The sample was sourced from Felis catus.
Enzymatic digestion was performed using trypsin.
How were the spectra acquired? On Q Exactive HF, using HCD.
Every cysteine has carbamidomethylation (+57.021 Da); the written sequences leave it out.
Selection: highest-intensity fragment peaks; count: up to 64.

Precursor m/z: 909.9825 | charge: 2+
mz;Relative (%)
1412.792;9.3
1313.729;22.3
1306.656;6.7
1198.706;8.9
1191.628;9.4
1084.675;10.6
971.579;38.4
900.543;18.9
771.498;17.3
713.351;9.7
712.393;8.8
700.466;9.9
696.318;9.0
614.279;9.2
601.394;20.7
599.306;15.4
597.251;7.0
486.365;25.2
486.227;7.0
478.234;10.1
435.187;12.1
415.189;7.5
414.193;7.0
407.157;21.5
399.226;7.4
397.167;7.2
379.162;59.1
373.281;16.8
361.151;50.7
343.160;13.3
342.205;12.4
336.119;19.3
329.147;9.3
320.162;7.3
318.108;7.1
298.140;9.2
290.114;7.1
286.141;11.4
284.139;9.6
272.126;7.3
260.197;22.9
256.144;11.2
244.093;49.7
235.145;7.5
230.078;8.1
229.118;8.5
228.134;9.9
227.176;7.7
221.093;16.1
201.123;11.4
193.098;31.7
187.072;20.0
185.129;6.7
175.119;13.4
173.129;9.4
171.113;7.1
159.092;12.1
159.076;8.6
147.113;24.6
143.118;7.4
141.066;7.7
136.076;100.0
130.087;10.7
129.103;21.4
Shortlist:
1) ADGYVDNLAEAVDLLLK, probability 0.99
Modified residues: none
Molecular formula: C81H131N19O28
Precursor mass error: +5.1 ppm
Matched intensity: 73%
Cleavages seen: 14 of 16
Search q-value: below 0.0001
Source protein: Phospholysine phosphohistidine inorganic pyrophosphate phosphatase (LHPP, A0ABI7WPR4)
What each peak is: immonium Y at 136.076, a(4) at 379.162, b(3) at 244.093, y(9) at 971.579, GY-CO internal at 193.098, y(4) at 486.365, y(1) at 147.113, y(2) at 260.197, y(12) at 1313.729, b(4) at 407.157, y(1)-H2O at 129.103, y(5) at 601.394, b(2) at 187.072, DGY internal at 336.119, y(8) at 900.543, y(7) at 771.498, y(3) at 373.281, GY internal at 221.093, DNL internal at 343.160, DLL internal at 342.205, DGYV internal at 435.187, DL-CO internal at 201.123, AVD internal at 286.141, y(1)-NH3 at 130.087, NL internal at 228.134, y(6) at 700.466, y(13) at 1412.792, VDN internal at 329.147, y(11) at 1198.706, a(2) at 159.076, DL internal at 229.118, DN internal at 230.078, LL internal at 227.176, AV-CO internal at 143.118, AVDL internal at 399.226, AEA internal at 272.126, GYV internal at 320.162, AV internal at 171.113, LA internal at 185.129